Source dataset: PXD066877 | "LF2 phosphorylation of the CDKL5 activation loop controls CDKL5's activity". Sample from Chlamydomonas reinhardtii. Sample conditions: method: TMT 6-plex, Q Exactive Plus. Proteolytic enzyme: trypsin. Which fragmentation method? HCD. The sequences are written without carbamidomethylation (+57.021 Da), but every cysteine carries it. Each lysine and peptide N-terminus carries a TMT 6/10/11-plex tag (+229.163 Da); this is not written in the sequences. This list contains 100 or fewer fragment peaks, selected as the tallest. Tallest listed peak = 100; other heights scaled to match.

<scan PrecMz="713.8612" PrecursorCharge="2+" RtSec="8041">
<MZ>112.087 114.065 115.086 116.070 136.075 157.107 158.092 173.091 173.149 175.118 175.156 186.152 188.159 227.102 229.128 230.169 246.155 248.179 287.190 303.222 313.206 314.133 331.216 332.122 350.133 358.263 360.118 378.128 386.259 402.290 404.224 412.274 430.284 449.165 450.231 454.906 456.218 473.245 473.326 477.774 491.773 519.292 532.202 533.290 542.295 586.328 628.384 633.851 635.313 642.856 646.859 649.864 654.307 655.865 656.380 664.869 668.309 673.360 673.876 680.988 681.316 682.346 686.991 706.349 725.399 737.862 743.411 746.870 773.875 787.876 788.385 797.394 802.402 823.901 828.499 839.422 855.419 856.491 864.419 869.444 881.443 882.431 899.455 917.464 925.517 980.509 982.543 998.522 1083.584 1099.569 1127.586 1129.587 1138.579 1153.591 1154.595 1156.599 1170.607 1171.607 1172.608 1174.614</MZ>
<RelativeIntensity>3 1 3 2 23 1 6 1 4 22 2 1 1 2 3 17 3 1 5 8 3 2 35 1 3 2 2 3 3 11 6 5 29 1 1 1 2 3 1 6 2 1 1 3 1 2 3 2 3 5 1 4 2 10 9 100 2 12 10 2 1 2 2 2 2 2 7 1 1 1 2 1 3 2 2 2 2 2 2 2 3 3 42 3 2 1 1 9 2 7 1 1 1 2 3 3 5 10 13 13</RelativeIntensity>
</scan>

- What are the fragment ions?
  y1 175.118
y2 246.155
y4 404.224
b1 331.216
b2 430.284
b4 656.380
b5 743.411
b6 856.491
y1-H2O 157.107
y1-NH3 158.092
y2-NH3 229.128
y5-H3PO4 473.245
y6-H3PO4 586.328
y7-H3PO4 673.360
y8-H3PO4 802.402
y9-H3PO4 899.455
y9-H3PO4^2 450.231
y10-H3PO4 998.522
b2-H2O 412.274
b5-H2O 725.399
b7-H3PO4 925.517
b8-H3PO4 982.543
b9-H3PO4 1083.584
a1 303.222
a2 402.290
a4 628.384
a6 828.499
p-H3PO4^2 664.869
internal TA 173.091
internal PE 227.102
internal PES 314.133
imm(R-NH3) 112.087
tag ion 230.169

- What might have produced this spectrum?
  1. TVPESLS[Phospho]GTAR (prob. 99%)

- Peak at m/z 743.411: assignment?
  For m/z 743.411, the assignment is b5: the first 5 residues (TVPES), charge 1+.

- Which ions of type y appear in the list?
  y1, y2 and y4.

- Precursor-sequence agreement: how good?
  Compared with the calculated m/z (713.8607), the error amounts to +0.8 ppm.